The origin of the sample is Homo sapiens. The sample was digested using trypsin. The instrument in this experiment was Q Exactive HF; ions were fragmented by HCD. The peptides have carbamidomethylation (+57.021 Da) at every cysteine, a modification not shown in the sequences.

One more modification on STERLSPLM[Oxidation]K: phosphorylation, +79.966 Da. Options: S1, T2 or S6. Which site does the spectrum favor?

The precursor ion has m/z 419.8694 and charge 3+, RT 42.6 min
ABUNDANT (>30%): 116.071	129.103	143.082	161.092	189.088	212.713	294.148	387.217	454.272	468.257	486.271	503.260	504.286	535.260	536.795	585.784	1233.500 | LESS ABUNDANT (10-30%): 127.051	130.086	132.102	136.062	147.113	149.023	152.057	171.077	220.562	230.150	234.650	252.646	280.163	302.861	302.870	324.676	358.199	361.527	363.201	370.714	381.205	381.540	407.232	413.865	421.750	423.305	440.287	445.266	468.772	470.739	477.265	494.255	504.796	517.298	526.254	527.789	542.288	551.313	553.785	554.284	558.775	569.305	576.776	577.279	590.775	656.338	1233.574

Position of the modification: S6. Written out: STERLS[Phospho]PLM[Oxidation]K. b2 at 189.088, y7^2+ at 470.739 and y8^2+ at 535.260 can be matched with the modification on S6, but not with it on T2. Fits S6, not S1: b2 at 189.088, y8^2+ at 535.260 and y9^2+ at 585.784.

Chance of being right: 99%
Labelled peaks:
* 147.113 = y1 +K
* 294.148 = y2 +M[Oxidation]
* 407.232 = y3 +L
* 504.286 = y4 +P
* 252.646 = y4^2+
* 470.739 = y7^2+ +RLS[Phospho]
* 535.260 = y8^2+ +E
* 585.784 = y9^2+ +T
* 189.088 = b2 +ST
* 129.103 = y1-H2O
* 130.086 = y1-NH3
* 230.150 = y2-CH4SO
* 440.287 = y4-CH4SO
* 421.750 = y7-H3PO4^2+
* 486.271 = y8-H3PO4^2+
* 503.260 = y8-CH4SO^2+
* 526.254 = y8-H2O^2+
* 536.795 = y9-H3PO4^2+
* 553.785 = y9-CH4SO^2+
* 576.776 = y9-H2O^2+
* 171.077 = b2-H2O
* 569.305 = b5-H2O
* 656.338 = b6-H3PO4
* 161.092 = a2
* 413.865 = parent-H2O^3+
* 554.284 = y9-CH4SO^2+ isotope
* 577.279 = y9-H2O^2+ isotope